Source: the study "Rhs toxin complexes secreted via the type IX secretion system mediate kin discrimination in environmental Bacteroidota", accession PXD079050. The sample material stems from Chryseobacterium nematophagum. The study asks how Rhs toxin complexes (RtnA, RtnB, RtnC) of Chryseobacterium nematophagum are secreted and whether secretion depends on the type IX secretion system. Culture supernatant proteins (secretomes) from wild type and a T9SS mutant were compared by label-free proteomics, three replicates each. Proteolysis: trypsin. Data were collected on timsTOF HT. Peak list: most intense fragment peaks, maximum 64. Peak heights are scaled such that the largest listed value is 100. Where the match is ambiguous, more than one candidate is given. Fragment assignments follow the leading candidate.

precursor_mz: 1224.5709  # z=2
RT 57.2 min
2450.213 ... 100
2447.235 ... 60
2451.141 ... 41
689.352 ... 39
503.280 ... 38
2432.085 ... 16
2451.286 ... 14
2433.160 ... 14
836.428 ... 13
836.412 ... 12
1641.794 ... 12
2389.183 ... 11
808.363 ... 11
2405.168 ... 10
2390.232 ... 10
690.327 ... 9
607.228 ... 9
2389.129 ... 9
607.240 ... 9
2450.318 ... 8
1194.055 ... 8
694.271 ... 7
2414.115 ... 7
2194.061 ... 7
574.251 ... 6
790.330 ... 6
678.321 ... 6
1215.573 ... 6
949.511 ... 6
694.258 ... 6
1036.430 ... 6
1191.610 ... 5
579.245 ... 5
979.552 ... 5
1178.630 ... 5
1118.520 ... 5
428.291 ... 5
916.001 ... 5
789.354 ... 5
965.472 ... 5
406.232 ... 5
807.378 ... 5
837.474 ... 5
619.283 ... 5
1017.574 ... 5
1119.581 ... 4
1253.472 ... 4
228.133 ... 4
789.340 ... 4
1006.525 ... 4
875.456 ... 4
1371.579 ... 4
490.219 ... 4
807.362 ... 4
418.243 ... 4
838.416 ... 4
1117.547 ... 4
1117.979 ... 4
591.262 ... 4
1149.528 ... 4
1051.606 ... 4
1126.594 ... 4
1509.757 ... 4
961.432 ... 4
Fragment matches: 689.352 (y(7)) | 503.280 (y(5)) | 836.412 (y(8)) | 1641.794 (y(15)) | 607.240 (b(5)) | 694.271 (b(6)) | 790.330 (b(7)-NH3) | 1215.573 (precursor-H2O^2+) | 949.511 (y(9)) | 1036.430 (b(9)) | 579.245 (a(5)) | 1178.630 (y(11)) | 406.232 (y(4)) | 789.340 (b(7)-H2O) | 1371.579 (b(12)) | 807.362 (b(7)) | 1509.757 (y(14)-H2O)
Best candidate: SQDFESINDSFTQLFGEPTSAK (prob. 90%)
Molecular formula: C107H158N26O40
Calculated monoisotopic mass: 2447.1129 Da
Mass error: +5.9 ppm
Explained intensity: 26%
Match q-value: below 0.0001
Source protein: Uncharacterized protein (D1632_05440, A0A3M7LCF1)
Location: 98-119
Observed mass: 2447.127 Da